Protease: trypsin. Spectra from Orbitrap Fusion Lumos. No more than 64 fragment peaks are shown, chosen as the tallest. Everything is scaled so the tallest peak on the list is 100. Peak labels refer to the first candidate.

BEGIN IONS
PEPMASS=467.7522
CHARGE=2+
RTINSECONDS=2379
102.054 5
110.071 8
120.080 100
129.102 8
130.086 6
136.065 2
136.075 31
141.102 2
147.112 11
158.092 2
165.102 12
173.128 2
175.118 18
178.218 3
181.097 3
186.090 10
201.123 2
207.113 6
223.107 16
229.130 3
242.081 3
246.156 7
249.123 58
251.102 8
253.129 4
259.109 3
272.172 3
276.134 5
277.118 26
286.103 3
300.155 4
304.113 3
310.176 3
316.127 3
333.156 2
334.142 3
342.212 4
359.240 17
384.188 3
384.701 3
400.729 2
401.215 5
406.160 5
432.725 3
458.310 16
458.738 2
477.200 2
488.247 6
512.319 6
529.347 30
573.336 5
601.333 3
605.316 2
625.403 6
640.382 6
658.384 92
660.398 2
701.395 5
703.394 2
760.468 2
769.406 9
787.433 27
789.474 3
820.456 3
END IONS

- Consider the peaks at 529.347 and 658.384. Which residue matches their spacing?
  The spacing of 129.037 matches glutamate (E), whose residue mass is 129.043.

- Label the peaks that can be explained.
  175.118  y_1 +R
246.156  y_2 +A
359.240  y_3 +I
458.310  y_4 +V
529.347  y_5 +A
658.384  y_6 +E
787.433  y_7 +E
277.118  b_2 +FE
406.160  b_3 +E
477.200  b_4 +A
158.092  y_1-NH3
229.130  y_2-NH3
342.212  y_3-NH3
512.319  y_5-NH3
640.382  y_6-H2O
769.406  y_7-H2O
259.109  b_2-H2O
249.123  a_2
300.155  internal EAV
102.054  immonium E
120.080  immonium F

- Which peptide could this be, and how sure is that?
  FEEAVIAR
Match confidence: 99%
Runners-up: none in contention

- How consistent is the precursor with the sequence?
  Calculated m/z 467.7533 implies an error of -2.3 ppm.